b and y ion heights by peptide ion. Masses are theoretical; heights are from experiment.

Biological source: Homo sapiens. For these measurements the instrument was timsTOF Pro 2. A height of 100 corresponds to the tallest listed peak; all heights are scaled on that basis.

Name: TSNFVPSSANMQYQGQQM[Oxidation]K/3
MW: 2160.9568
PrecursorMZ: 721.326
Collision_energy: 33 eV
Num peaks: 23
294.148 47 y2
303.130 54 b3
368.176 44 y6++
422.207 38 y3
450.198 100 b4
549.267 82 b5
550.265 34 y4
579.258 51 y9++
607.287 90 y5
735.345 56 y6
807.356 40 y14++
820.384 25 b8
856.890 36 y15++
891.421 40 b9
898.409 47 y7
930.424 33 y16++
1005.464 33 b10
1026.467 39 y8
1136.504 34 b11
1157.508 51 y9
1264.563 12 b12
1271.551 20 y10
1429.620 17 y12

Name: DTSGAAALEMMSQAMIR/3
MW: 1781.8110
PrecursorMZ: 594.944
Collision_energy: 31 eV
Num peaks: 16
361.135 53 b4
419.243 38 y3
432.173 59 b5
490.281 56 y4
503.210 36 b6
574.247 99 b7
618.339 61 y5
705.371 46 y6
783.875 63 y15++
816.373 18 b9
836.412 49 y7
947.414 100 b10
967.452 39 y8
1078.454 52 b11
1096.495 34 y9
1209.579 23 y10

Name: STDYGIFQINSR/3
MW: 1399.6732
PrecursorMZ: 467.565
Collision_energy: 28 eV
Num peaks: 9
262.151 24 y2
376.194 21 y3
489.278 27 y4
524.199 12 b5
617.337 100 y5
637.283 15 b6
764.405 20 y6
877.489 13 y7
912.410 18 b8